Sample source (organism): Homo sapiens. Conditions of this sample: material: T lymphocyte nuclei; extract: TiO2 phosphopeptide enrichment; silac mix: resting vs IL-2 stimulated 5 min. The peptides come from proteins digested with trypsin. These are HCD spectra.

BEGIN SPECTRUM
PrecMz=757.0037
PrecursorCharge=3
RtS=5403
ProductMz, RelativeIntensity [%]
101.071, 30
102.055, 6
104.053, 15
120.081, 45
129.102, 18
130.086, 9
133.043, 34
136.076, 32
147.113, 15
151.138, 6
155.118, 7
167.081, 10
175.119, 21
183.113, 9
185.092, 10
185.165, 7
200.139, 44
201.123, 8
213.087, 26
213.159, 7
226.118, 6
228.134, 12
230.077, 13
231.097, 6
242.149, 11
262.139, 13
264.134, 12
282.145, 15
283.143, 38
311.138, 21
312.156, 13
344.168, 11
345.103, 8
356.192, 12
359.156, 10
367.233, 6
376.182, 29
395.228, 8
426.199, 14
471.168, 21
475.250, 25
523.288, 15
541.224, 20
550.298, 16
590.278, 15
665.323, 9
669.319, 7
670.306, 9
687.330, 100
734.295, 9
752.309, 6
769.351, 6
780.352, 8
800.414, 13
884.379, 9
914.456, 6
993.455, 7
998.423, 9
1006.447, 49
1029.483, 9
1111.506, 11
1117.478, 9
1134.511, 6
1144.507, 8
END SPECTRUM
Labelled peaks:
- 147.113: y1 +K
- 262.139: y2 +D
- 376.182: y3 +N
- 475.250: y4 +V
- 590.278: y5 +D
- 687.330: y6 +P
- 344.168: y6^2
- 800.414: y7 +L
- 914.456: y8 +N
- 1029.483: y9 +D
- 1144.507: y10 +D
- 311.138: b2 +FY
- 471.168: b3 +C(cam)
- 752.309: b6 +PPS
- 993.455: b8 +LQ
- 129.102: y1-H2O
- 130.086: y1-NH3
- 359.156: y3-NH3
- 669.319: y6-H2O
- 670.306: y6-NH3
- 734.295: b6-H2O
- 283.143: a2
- 167.081: int(PS-H2O)
- 183.113: int(SL-H2O)
- 185.092: int(PS)
- 200.139: int(NL-CO)
- 201.123: int(SL)
- 213.087: int(PD)
- 228.134: int(NL)
- 230.077: int(DN)
- 242.149: int(LQ)
- 264.134: int(PPS-H2O)
- 282.145: int(PPS)
- 312.156: int(PDV)
- 345.103: int(DDN)
- 395.228: int(PPSL)
- 426.199: int(PDVN)
- 523.288: int(PPSLQ)
- 541.224: int(PDVND)
- 101.071: immonium Q
- 104.053: immonium M
- 120.081: immonium F
- 133.043: immonium C(cam)
- 136.076: immonium Y
Leading candidate: FYC(cam)PPSLQMDDNLPDVNDK via the M+1 peak (probable)
PTMs: carbamidomethylation on C3; Formula: C98H146N24O34S2; Matched intensity: 79%; Cleavages seen: 14 of 18; Protein's organism: Homo sapiens; Neutral mass: 2267.989 Da (M+1 peak); Residues whose order the peaks leave open: F1-Y2, P4-S6, L7-Q8